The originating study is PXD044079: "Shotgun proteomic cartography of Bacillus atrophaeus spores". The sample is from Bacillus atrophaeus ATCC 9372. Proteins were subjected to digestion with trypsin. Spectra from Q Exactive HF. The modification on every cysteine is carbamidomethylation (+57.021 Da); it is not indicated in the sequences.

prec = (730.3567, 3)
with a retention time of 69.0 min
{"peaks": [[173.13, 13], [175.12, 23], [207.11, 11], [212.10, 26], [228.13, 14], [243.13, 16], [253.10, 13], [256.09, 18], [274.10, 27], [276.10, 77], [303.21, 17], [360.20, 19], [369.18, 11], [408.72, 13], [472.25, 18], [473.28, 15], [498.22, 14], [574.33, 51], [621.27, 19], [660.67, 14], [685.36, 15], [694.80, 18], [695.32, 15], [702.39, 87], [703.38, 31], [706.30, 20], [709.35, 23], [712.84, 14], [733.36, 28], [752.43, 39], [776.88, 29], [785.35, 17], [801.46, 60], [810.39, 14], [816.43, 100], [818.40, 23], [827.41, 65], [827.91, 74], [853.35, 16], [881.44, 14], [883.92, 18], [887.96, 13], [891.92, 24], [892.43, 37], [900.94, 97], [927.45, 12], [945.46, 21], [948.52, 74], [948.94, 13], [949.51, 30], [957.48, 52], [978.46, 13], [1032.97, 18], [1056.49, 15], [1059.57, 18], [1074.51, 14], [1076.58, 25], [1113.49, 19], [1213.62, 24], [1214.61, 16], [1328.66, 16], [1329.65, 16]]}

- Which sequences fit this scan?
  GAM(+15.99)LFTSHDHQFVQTIANR
Conf.: secure

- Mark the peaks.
  y1 +R	175.12
y3 +AN	360.20
y4 +I	473.28
y5 +T	574.33
y6 +Q	702.39
y7 +V	801.46
y8 +F	948.52
y9 +Q	1076.58
y10 +H	1213.62
y11 +D	1328.66
y12^2 +H	733.36
y13^2 +S	776.88
y14^2 +T	827.41
y15^2 +F	900.94
y16^2 +L	957.48
b3 +GAM(+15.99)	276.10
b10	1113.49
b11^2 +Q	621.27
b12^2 +F	694.80
y6-NH3	685.36
y9-NH3	1059.57
y14-H2O^2	818.40
y15-H2O^2	891.92
y15-NH3^2	892.43
b3-CH4SO	212.10
b5-CH4SO	472.25
int. VQ	228.13
y14^2 M+1	827.91

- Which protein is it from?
  ABC efflux transporter ATP-binding protein (BATR1942_04980, A0ABN3Z7D6), residues 487 to 505.

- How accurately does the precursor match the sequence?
  The m/z should be 730.3567 in theory, so the error is 0.0 ppm.

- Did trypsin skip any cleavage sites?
  No missed cleavages.